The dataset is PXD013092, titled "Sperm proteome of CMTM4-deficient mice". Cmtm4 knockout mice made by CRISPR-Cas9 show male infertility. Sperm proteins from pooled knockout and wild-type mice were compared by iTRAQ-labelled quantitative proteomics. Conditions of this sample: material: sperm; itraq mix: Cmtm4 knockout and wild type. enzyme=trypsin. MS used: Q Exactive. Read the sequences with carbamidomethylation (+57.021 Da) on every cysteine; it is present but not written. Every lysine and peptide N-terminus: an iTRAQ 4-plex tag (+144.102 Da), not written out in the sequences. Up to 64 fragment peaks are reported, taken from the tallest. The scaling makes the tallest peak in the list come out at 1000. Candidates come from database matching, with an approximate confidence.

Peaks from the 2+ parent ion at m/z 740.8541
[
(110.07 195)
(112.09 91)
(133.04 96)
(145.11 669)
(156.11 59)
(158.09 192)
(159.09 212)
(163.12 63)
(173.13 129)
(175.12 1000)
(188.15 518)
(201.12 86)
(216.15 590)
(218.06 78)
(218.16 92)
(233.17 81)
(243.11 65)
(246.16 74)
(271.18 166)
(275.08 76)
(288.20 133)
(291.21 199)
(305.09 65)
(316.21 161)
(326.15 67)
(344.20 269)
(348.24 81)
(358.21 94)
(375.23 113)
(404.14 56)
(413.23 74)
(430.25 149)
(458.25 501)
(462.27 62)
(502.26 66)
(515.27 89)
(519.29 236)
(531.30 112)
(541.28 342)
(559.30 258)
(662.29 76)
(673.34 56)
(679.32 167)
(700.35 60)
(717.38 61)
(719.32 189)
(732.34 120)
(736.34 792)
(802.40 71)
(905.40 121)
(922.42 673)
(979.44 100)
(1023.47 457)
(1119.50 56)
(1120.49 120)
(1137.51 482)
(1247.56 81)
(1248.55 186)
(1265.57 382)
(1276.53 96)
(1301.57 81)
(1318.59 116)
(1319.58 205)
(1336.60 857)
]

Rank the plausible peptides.
AQNTWGCGSSLR
Estimated confidence: 99%

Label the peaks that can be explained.
112.09 imm(R-NH3), 133.04 imm(C(cam)), 145.11 whole tag, 158.09 y1-NH3, 159.09 imm(W), 173.13 int SL-CO, 175.12 y1, 188.15 a1, 201.12 int SL, 216.15 b1, 218.06 int GC, 243.11 int QN, 271.18 y2-NH3, 275.08 int GCG, 288.20 y2, 305.09 int CGS, 316.21 a2, 344.20 b2, 358.21 y3-NH3, 375.23 y3, 404.14 int WGC, 430.25 a3, 458.25 b3, 462.27 y4, 502.26 y5-NH3, 519.29 y5, 531.30 a4, 541.28 b4-H2O, 559.30 b4, 662.29 y6-NH3, 679.32 y6, 719.32 y7-NH3, 732.34 p-NH3²⁺, 736.34 y7, 802.40 b6, 905.40 y8-NH3, 922.42 y8, 1023.47 y9, 1119.50 y10-H2O, 1120.49 y10-NH3, 1137.51 y10, 1247.56 y11-H2O, 1248.55 y11-NH3, 1265.57 y11

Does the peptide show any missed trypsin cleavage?
Missed cleavages: none.

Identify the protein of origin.
Prelamin-A/C (Lmna, P48678), residues 516 to 527.

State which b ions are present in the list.
b1, b2, b3, b4 and b6.

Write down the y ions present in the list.
y1, y2, y3, y4, y5, y6, y7, y8, y9, y10 and y11.